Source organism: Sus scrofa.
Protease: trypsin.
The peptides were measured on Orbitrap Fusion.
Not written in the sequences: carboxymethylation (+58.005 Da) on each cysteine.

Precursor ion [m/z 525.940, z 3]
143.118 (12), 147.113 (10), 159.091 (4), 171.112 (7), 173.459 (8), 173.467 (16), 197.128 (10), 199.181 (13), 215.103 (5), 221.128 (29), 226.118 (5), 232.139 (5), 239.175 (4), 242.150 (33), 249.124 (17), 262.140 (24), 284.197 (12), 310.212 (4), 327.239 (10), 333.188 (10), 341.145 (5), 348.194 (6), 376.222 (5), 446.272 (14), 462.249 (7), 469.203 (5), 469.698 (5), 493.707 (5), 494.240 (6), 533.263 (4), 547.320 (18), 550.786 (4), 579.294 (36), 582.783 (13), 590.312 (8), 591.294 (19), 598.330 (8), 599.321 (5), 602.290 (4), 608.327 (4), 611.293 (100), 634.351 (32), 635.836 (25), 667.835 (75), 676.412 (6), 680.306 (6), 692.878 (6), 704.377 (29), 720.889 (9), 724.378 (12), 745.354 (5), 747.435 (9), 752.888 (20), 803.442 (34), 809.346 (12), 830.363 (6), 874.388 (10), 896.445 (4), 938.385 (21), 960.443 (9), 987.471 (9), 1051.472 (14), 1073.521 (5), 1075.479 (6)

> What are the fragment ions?
| m/z | ion |
|---|---|
| 147.113 | y1 +K |
| 262.140 | y2 +D |
| 533.263 | y4 +RD |
| 680.306 | y5 +M[+15.9949] |
| 809.346 | y6 +E |
| 938.385 | y7 +E |
| 469.698 | y7^2 |
| 1051.472 | y8 +L |
| 582.783 | y9^2 +L |
| 611.293 | y10^2 +G |
| 667.835 | y11^2 +L |
| 724.378 | y12^2 +L |
| 752.888 | y13^2 +G |
| 242.150 | b3 +AGL |
| 874.388 | y7-CH4SO |
| 987.471 | y8-CH4SO |
| 550.786 | y9-CH4SO^2 |
| 579.294 | y10-CH4SO^2 |
| 602.290 | y10-H2O^2 |
| 635.836 | y11-CH4SO^2 |
| 720.889 | y13-CH4SO^2 |
| 284.197 | int(GLL) |

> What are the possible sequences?
AGLLGLLEEM[+15.9949]RDDK
Chance of being right: 0.99
Could also be: nothing close

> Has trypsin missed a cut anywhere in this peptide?
The sequence shows 1: after R11.

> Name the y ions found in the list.
y1, y2, y4, y5, y6, y7, y8, y9, y10, y11, y12 and y13.

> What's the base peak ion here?
m/z 611.293 = y10^2; the last 10 residues (GLLEEMRDDK), charge 2+.